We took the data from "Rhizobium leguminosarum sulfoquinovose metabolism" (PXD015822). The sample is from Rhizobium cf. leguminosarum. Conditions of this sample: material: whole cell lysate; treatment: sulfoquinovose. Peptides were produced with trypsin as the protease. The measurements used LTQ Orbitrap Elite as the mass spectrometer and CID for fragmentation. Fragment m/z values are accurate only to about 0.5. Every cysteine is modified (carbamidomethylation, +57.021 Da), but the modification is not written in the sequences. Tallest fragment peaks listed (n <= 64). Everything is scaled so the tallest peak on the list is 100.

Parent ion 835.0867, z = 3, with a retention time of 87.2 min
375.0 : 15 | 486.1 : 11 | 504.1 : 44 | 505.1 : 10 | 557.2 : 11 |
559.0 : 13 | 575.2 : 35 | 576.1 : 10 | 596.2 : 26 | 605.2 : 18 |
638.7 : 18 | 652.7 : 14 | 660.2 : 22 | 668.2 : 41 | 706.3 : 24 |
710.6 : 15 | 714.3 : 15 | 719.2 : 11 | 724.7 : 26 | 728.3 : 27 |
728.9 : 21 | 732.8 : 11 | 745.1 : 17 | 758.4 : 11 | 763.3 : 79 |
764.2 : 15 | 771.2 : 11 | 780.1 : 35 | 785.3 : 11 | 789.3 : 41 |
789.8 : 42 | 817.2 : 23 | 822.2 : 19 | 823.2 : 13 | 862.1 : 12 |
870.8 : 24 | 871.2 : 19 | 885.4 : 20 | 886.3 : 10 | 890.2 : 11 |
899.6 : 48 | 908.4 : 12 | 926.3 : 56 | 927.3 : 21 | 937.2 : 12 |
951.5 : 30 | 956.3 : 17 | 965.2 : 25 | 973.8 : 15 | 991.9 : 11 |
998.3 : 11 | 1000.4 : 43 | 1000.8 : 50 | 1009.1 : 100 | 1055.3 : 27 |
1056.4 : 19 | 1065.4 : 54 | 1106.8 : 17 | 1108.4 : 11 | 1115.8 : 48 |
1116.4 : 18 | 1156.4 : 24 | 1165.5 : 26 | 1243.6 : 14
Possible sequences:
* LAEVSIGHGLTADALEYGMAETVR, 0.90
Theoretical neutral mass: 2502.2424 Da
Measured neutral mass: 2502.238 Da
Stretches of unproven order: L1-A14
Fragment ions:
375.0 : 15 <y(3)> | 486.1 : 11 <?> | 504.1 : 44 <y(4)> | 505.1 : 10 <y(4) M+1> | 557.2 : 11 <y(5)-H2O> |
559.0 : 13 <?> | 575.2 : 35 <y(5)> | 576.1 : 10 <y(5) M+1> | 596.2 : 26 <?> | 605.2 : 18 <?> |
638.7 : 18 <?> | 652.7 : 14 <?> | 660.2 : 22 <?> | 668.2 : 41 <b(14)²⁺> | 706.3 : 24 <y(6)> |
710.6 : 15 <?> | 714.3 : 15 <?> | 719.2 : 11 <?> | 724.7 : 26 <?> | 728.3 : 27 <?> |
728.9 : 21 <?> | 732.8 : 11 <?> | 745.1 : 17 <?> | 758.4 : 11 <?> | 763.3 : 79 <y(7)> |
764.2 : 15 <y(7) M+1> | 771.2 : 11 <?> | 780.1 : 35 <?> | 785.3 : 11 <?> | 789.3 : 41 <?> |
789.8 : 42 <b(16)²⁺> | 817.2 : 23 <?> | 822.2 : 19 <?> | 823.2 : 13 <?> | 862.1 : 12 <b(17)-H2O²⁺> |
870.8 : 24 <b(17)²⁺> | 871.2 : 19 <?> | 885.4 : 20 <?> | 886.3 : 10 <?> | 890.2 : 11 <?> |
899.6 : 48 <b(18)²⁺> | 908.4 : 12 <y(8)-H2O or y(17)-H2O²⁺> | 926.3 : 56 <y(8)> | 927.3 : 21 <y(8) M+1> | 937.2 : 12 <?> |
951.5 : 30 <?> | 956.3 : 17 <?> | 965.2 : 25 <b(19)²⁺> | 973.8 : 15 <?> | 991.9 : 11 <?> |
998.3 : 11 <?> | 1000.4 : 43 <?> | 1000.8 : 50 <b(20)²⁺> | 1009.1 : 100 <?> | 1055.3 : 27 <y(9)> |
1056.4 : 19 <y(9) M+1> | 1065.4 : 54 <b(21)²⁺> | 1106.8 : 17 <?> | 1108.4 : 11 <?> | 1115.8 : 48 <b(22)²⁺> |
1116.4 : 18 <?> | 1156.4 : 24 <?> | 1165.5 : 26 <b(23)²⁺> | 1243.6 : 14 <?>